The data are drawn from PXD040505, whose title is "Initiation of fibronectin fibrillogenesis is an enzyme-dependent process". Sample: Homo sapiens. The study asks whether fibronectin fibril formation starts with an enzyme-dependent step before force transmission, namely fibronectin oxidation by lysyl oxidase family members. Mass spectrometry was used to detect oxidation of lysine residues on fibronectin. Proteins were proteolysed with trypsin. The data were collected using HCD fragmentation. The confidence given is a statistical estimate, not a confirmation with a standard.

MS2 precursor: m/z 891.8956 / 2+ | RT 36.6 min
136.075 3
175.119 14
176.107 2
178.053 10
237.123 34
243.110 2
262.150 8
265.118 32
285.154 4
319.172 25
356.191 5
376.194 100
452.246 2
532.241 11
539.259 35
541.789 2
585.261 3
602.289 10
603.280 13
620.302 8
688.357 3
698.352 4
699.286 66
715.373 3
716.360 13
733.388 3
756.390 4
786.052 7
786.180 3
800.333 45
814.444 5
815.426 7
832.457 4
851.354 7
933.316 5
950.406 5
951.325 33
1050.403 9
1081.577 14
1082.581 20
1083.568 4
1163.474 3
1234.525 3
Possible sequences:
1. TYLGNALVC[Trioxidation]TC[Carbamidomethyl]YGGSR: fairly confident
Formula: C73H115N21O27S2 | Calculated monoisotopic mass: 1781.7713 Da | Matched intensity: 85% | Bonds covered: 12 of 15 | Protein: Fibronectin (FN1, P02751) | Species: Homo sapiens | Precursor neutral mass: 1781.777 Da
Matched peaks: imm Y 136.075, y(1) 175.119, a(2) 237.123, internal-GNA 243.110, y(2) 262.150, b(2) 265.118, internal-LGN 285.154, y(3) 319.172, internal-LGNA 356.191, y(4) 376.194, b(5)-NH3 532.241, y(5) 539.259, b(6)-H2O 602.289, b(6)-NH3 603.280, b(6) 620.302, y(6) 699.286, b(7)-H2O 715.373, b(7)-NH3 716.360, b(7) 733.388, y(7) 800.333, b(8)-H2O 814.444, b(8)-NH3 815.426, b(8) 832.457, y(8)-H2O 933.316, y(8) 951.325, y(9) 1050.403, y(10) 1163.474, y(11) 1234.525